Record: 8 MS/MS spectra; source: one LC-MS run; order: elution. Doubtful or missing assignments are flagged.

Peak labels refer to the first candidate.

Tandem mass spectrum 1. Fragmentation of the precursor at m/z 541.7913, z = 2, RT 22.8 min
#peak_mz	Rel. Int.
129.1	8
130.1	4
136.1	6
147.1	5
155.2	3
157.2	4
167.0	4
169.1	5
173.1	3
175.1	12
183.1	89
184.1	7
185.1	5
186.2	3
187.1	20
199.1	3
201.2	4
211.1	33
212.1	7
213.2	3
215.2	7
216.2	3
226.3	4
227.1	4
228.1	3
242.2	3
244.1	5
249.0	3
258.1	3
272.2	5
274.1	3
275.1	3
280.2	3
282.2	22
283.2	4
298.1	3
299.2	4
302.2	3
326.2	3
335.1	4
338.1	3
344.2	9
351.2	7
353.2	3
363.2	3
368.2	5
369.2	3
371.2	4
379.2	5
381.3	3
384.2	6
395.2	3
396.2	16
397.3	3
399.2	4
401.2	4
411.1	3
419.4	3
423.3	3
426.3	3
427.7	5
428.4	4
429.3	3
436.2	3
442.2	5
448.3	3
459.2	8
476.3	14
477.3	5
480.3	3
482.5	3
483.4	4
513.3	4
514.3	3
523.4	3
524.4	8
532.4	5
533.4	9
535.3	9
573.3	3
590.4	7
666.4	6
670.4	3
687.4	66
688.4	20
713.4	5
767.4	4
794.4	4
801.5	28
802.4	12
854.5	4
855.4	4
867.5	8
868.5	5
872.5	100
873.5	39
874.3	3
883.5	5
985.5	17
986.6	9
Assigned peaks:
| m/z | ion |
|---|---|
| 157.2 | y1-H2O |
| 175.1 | y1 |
| 183.1 | a2 |
| 211.1 | b2 |
| 282.2 | b3 |
| 344.2 | y6++ |
| 368.2 | a4 |
| 396.2 | b4 |
| 397.3 | b4 M+1 |
| 459.2 | y4-NH3 |
| 476.3 | y4 |
| 477.3 | y4 M+1 |
| 573.3 | y5-NH3 |
| 670.4 | y6-NH3 |
| 687.4 | y6 |
| 688.4 | y6 M+1 |
| 801.5 | y7 |
| 802.4 | y7 M+1 |
| 872.5 | y8 |
| 873.5 | y8 M+1 |
| 985.5 | y9 |
| 986.6 | y9 M+1 |
Ranked matches:
  PIANPNPGFR, probability 0.99
Theoretical neutral mass: 1081.5669 Da

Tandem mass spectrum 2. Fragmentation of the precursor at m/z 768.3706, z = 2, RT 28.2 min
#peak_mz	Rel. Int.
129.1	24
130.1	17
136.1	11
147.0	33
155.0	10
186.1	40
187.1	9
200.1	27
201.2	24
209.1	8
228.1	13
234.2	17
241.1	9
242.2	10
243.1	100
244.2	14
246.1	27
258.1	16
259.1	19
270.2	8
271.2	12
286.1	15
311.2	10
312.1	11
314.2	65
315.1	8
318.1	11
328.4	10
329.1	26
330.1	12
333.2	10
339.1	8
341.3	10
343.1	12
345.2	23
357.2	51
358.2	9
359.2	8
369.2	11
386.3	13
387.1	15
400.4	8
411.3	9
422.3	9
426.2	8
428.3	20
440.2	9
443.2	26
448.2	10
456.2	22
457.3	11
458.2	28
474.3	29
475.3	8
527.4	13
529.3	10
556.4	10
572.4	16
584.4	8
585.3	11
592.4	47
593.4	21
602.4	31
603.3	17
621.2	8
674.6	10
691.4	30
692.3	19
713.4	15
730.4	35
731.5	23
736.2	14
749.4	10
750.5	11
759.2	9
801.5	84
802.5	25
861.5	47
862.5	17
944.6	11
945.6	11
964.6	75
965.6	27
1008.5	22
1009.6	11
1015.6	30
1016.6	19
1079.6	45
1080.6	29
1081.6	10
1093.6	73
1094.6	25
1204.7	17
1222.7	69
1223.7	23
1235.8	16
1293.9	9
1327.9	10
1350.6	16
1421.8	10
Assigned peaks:
| m/z | ion |
|---|---|
| 129.1 | y1-H2O |
| 136.1 | imm(Y) |
| 147.0 | y1 |
| 186.1 | b2 |
| 228.1 | y2-H2O |
| 243.1 | b3 |
| 246.1 | y2 |
| 286.1 | a4 |
| 314.2 | b4 |
| 345.2 | y3 |
| 426.2 | b5-NH3 |
| 443.2 | b5 |
| 456.2 | y4-H2O |
| 474.3 | y4 |
| 475.3 | y4 M+1 |
| 572.4 | b6 |
| 584.4 | y5-H2O |
| 585.3 | y5-NH3 |
| 602.4 | y5 |
| 713.4 | y6-NH3 |
| 730.4 | y6 |
| 801.5 | y7 |
| 802.5 | y7 M+1 |
| 964.6 | y8 |
| 965.6 | y8 M+1 |
| 1093.6 | y9 |
| 1094.6 | y9 M+1 |
| 1222.7 | y10 |
| 1223.7 | y10 M+1 |
| 1350.6 | y12 |
| 1421.8 | y13 |
Ranked matches:
  (carb)-AAGAEEYAQQEVVK, probability 0.90
Theoretical neutral mass: 1534.7264 Da

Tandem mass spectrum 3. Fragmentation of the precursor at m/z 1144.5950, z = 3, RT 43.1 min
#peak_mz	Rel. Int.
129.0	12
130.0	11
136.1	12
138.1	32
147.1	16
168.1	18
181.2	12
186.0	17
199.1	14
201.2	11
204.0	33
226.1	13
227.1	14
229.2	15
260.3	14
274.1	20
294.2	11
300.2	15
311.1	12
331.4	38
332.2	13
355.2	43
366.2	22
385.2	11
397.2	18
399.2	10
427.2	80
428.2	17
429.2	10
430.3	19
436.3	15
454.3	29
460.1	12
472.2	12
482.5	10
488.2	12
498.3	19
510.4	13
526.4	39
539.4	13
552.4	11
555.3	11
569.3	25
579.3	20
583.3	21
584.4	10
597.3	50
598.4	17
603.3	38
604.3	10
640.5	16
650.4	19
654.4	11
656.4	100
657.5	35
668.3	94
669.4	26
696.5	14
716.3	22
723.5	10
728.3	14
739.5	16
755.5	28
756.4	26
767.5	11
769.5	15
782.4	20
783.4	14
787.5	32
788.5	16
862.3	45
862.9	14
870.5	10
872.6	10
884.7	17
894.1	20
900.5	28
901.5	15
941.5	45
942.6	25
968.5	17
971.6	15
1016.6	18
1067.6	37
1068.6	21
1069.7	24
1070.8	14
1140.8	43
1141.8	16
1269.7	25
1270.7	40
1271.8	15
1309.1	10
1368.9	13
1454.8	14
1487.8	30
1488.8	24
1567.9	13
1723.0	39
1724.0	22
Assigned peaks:
| m/z | ion |
|---|---|
| 147.1 | y1 |
| 260.3 | y2 |
| 331.4 | y3 |
| 430.3 | y4 |
| 436.3 | b4-H2O |
| 454.3 | b4 |
| 569.3 | b5 |
| 650.4 | b6-H2O |
| 656.4 | y6 |
| 657.5 | y6 M+1 |
| 668.3 | b6 |
| 669.4 | b6 M+1 |
| 739.5 | b7 |
| 755.5 | y7 |
| 782.4 | a8 |
| 862.3 | y17++ |
| 884.7 | y8 |
| 941.5 | y9 |
| 942.6 | y9 M+1 |
| 1069.7 | y10 |
| 1070.8 | y10 M+1 |
| 1140.8 | y11 |
| 1141.8 | y11 M+1 |
| 1269.7 | y12 |
| 1723.0 | y17 |
| 1724.0 | y17 M+1 |
Ranked matches:
  (carb)-VPTLDVAAPSM(ox)GVDLALPGAEVEAQGEVPEVALK, probability 0.50
  (carb)-VPTLDVAAP(ox)SMGVDLALPGAEVEAQGEVPEVALK, probability 0.15

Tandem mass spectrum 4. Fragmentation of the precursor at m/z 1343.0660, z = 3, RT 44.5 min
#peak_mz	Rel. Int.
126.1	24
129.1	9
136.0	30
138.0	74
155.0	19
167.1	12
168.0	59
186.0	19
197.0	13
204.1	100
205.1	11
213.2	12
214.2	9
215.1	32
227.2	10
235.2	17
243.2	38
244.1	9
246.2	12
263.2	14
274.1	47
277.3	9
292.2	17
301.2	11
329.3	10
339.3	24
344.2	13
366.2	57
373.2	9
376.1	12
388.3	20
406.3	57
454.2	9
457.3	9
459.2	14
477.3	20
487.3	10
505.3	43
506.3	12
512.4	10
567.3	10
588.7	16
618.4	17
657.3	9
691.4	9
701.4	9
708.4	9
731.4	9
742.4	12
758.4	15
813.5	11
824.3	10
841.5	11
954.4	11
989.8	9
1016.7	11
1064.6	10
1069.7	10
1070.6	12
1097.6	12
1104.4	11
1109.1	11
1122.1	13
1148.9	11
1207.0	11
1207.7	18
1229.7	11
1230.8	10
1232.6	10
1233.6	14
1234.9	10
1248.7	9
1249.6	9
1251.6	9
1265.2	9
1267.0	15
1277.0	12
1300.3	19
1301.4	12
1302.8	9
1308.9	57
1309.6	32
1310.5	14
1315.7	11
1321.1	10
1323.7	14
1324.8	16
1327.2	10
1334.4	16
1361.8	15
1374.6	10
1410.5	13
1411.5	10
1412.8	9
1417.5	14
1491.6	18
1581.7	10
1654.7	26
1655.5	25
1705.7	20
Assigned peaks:
| m/z | ion |
|---|---|
| 136.0 | imm(Y) |
| 215.1 | a2 |
| 243.2 | b2 |
| 388.3 | b3-H2O |
| 406.3 | b3 |
| 487.3 | b4-H2O |
| 505.3 | b4 |
| 506.3 | b4 M+1 |
| 618.4 | b5 |
| 701.4 | b6-H2O |
| 708.4 | y6 |
| 1070.6 | y10 |
| 1233.6 | y11 |
| 1267.0 | y23++ |
| 1361.8 | y12 |
| 1417.5 | y26++ |
| 1581.7 | b14 |
| 1654.7 | y30++ |
Ranked matches:
  EIYVITPETFSTISVVGLIVYVIKKYGASFGEFIDK picked at isotope +1, probability 0.90
Theoretical neutral mass: 4025.1693 Da

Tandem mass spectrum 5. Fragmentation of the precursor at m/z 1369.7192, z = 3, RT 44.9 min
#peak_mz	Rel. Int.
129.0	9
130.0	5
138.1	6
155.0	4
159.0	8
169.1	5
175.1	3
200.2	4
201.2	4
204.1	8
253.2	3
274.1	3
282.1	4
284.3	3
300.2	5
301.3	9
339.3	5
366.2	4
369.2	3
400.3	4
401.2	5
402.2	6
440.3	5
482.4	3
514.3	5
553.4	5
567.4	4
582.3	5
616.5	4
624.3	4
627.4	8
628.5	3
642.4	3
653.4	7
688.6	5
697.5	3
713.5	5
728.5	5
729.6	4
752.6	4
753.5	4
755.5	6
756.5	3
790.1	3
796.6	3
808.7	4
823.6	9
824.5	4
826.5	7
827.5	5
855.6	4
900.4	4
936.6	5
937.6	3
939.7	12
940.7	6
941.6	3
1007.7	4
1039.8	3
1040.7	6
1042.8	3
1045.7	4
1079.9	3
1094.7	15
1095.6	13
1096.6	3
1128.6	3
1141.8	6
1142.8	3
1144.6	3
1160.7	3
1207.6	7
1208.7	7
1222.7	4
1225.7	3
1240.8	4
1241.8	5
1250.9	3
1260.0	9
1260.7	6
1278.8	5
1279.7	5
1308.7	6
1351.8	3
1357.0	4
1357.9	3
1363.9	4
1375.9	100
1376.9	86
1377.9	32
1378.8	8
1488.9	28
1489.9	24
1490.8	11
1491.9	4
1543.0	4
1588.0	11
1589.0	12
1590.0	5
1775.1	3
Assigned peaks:
| m/z | ion |
|---|---|
| 159.0 | imm(W) |
| 175.1 | y1 |
| 582.3 | y4 |
| 653.4 | y5 |
| 713.5 | b7 |
| 752.6 | y6 |
| 823.6 | y7 |
| 824.5 | y7 M+1 |
| 826.5 | b8 |
| 936.6 | y8 |
| 937.6 | y8 M+1 |
| 939.7 | b9 |
| 940.7 | b9 M+1 |
| 1007.7 | y9 |
| 1040.7 | b10 |
| 1094.7 | y10 |
| 1095.6 | y10 M+1 |
| 1141.8 | b11 |
| 1142.8 | b11 M+1 |
| 1222.7 | b12-H2O |
| 1240.8 | b12 |
| 1260.0 | b22++ or y22-NH3++ |
| 1278.8 | y12 |
| 1279.7 | y12 M+1 |
| 1351.8 | b13-H2O |
| 1375.9 | y13 |
| 1376.9 | y13 M+1 |
| 1488.9 | y14 |
| 1489.9 | y14 M+1 |
| 1588.0 | y15 |
| 1589.0 | y15 M+1 |
Ranked matches:
  IAKPSDTLITTVESNSSWWTNWVIPAISALAVALMYR picked at isotope +2, probability 0.40
  IAKPSDTLITTVESN(deam)SSWWTNWVIPAISALAVALMYR picked at isotope +1, probability 0.35
  IAKPSDTLITTVESNSSWWTN(deam)WVIPAISALAVALMYR picked at isotope +1, probability 0.25

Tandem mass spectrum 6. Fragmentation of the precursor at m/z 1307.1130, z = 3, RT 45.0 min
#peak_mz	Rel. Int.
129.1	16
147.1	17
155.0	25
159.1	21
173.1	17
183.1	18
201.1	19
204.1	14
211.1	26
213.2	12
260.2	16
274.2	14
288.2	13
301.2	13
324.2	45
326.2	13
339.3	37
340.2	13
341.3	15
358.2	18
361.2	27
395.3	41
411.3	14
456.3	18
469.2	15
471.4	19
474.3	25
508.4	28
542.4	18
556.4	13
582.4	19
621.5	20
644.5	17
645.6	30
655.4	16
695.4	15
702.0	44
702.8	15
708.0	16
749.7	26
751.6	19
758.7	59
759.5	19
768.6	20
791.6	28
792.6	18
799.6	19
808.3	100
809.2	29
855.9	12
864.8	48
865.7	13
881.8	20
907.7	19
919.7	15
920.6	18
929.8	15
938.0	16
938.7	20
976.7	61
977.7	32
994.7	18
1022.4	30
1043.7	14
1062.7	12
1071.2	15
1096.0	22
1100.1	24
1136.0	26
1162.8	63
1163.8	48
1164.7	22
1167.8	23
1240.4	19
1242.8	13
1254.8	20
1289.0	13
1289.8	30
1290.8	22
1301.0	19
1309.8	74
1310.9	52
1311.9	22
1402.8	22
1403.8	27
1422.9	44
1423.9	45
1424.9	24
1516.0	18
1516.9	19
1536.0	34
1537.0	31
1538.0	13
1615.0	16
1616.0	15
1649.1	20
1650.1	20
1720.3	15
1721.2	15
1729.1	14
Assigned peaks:
| m/z | ion |
|---|---|
| 147.1 | y1 |
| 159.1 | imm(W) |
| 173.1 | a2 |
| 183.1 | b2-H2O |
| 201.1 | b2 |
| 260.2 | y2 |
| 288.2 | b3 |
| 361.2 | y3 |
| 456.3 | b4-H2O |
| 474.3 | b4 or y4 |
| 621.5 | b5 |
| 644.5 | y6 |
| 645.6 | b11++ |
| 655.4 | y11++ |
| 702.0 | b12++ |
| 758.7 | b13++ |
| 768.6 | y13++ or y20+++ |
| 791.6 | y7 |
| 792.6 | y7 M+1 |
| 808.3 | b14++ |
| 864.8 | b15++ |
| 919.7 | y8 |
| 938.0 | b16++ |
| 976.7 | y9 |
| 977.7 | y9 M+1 |
| 1022.4 | y18++ |
| 1096.0 | y19++ |
| 1100.1 | y29+++ or b19++ |
| 1162.8 | y10 |
| 1163.8 | y10 M+1 |
| 1289.8 | b11 |
| 1290.8 | b11 M+1 |
| 1309.8 | y11 |
| 1310.9 | y11 M+1 |
| 1402.8 | b12 |
| 1422.9 | y12 |
| 1423.9 | y12 M+1 |
| 1516.0 | b13 |
| 1516.9 | b13 M+1 |
| 1536.0 | y13 |
| 1537.0 | y13 M+1 |
| 1615.0 | b14 |
| 1616.0 | b14 M+1 |
| 1649.1 | y14 |
| 1650.1 | y14 M+1 |
| 1720.3 | y15 |
| 1721.2 | y15 M+1 |
Ranked matches:
  TVSWFSPNEKILIVIFPILAILLFWGKFGILTLK picked at isotope +2, probability 0.70
  TVSWFSPN(deam)EKILIVIFPILAILLFWGKFGILTLK picked at isotope +1, probability 0.25

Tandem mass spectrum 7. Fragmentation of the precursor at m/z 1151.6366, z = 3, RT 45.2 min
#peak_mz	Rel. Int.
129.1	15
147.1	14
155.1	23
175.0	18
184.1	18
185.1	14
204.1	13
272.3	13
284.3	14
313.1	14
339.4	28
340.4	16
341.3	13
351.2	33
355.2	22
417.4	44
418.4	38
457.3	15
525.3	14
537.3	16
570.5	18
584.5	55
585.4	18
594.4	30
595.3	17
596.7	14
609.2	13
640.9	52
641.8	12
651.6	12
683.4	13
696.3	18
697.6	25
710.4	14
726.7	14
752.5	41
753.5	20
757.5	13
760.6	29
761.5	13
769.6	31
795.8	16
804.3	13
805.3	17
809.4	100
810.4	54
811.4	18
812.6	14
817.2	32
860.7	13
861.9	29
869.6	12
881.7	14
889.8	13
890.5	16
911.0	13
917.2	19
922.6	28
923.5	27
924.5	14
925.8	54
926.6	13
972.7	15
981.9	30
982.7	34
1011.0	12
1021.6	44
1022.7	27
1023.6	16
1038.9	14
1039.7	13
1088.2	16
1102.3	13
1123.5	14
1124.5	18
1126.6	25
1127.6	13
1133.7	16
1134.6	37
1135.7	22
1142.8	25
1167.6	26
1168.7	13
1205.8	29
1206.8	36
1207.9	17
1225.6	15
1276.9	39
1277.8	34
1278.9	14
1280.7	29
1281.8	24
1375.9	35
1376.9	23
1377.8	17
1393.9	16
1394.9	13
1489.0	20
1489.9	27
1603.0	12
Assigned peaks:
| m/z | ion |
|---|---|
| 129.1 | y1-H2O |
| 147.1 | y1 |
| 351.2 | y3 |
| 537.3 | y4 |
| 584.5 | b6 or b12++ |
| 594.4 | y5 |
| 640.9 | b13++ |
| 697.6 | b14++ |
| 752.5 | y7 |
| 753.5 | y7 M+1 |
| 769.6 | b16++ |
| 809.4 | y8 |
| 810.4 | y8 M+1 |
| 861.9 | b18++ |
| 922.6 | y9 |
| 925.8 | b20++ |
| 981.9 | b21++ |
| 1021.6 | y10 |
| 1022.7 | y10 M+1 |
| 1038.9 | b22++ |
| 1088.2 | b23++ |
| 1134.6 | y11 |
| 1135.7 | y11 M+1 |
| 1142.8 | y24++ |
| 1167.6 | b12 |
| 1168.7 | b12 M+1 |
| 1205.8 | y12 |
| 1206.8 | b26-H2O++ |
| 1276.9 | y13 |
| 1277.8 | y13 M+1 |
| 1280.7 | b13 |
| 1281.8 | b13 M+1 |
| 1375.9 | y14 |
| 1376.9 | y14 M+1 |
| 1393.9 | b14 |
| 1394.9 | b14 M+1 |
| 1489.0 | y15 |
Ranked matches:
  DEGPKGPSATNLIIGSIAGAILVAAIVLGGTGWGFK picked at isotope +2, probability 0.80
  DEGPKGPSATN(deam)LIIGSIAGAILVAAIVLGGTGWGFK picked at isotope +1, probability 0.20

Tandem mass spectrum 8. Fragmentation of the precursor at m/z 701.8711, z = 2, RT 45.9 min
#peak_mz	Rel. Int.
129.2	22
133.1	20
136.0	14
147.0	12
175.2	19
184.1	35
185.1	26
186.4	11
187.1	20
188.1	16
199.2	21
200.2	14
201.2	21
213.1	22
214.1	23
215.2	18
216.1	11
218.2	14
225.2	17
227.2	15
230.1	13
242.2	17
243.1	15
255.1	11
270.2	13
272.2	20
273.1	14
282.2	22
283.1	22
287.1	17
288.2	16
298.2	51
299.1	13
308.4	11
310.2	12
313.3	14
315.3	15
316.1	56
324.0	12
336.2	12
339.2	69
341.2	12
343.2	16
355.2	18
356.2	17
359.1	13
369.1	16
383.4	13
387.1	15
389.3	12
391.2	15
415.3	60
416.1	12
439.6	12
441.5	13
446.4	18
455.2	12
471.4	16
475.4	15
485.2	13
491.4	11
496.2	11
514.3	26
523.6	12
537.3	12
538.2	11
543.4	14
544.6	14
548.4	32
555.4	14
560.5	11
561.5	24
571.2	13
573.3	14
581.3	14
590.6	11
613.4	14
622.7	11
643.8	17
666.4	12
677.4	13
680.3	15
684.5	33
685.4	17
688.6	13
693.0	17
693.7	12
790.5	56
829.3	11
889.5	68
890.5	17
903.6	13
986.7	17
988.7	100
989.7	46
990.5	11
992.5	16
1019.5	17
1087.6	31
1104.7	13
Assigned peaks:
| m/z | ion |
|---|---|
| 175.2 | y1 |
| 298.2 | b3-H2O |
| 316.1 | b3 |
| 415.3 | b4 |
| 416.1 | b4 M+1 |
| 496.2 | b5-H2O |
| 514.3 | b5 |
| 548.4 | y4 |
| 613.4 | b6 |
| 677.4 | y5 |
| 693.0 | precursor-H2O++ |
| 790.5 | y6 |
| 889.5 | y7 |
| 890.5 | y7 M+1 |
| 986.7 | b9 |
| 988.7 | y8 |
| 989.7 | y8 M+1 |
| 1087.6 | y9 |
Ranked matches:
  (carb)-GSQVVVIEMELR, probability 0.85
Theoretical neutral mass: 1401.7286 Da

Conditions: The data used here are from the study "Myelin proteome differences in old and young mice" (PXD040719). The sample was obtained from Mus musculus. Recorded for this sample: strain: C57BL/6J; material: sciatic nerve myelin fraction (pooled nerves); extract: myelin isolated by sucrose gradient ultracentrifugation. Digestion of the proteins employed trypsin. Tandem mass spectra were obtained on Orbitrap Fusion Lumos by means of HCD fragmentation. Fragment tolerance: 0.5 m/z.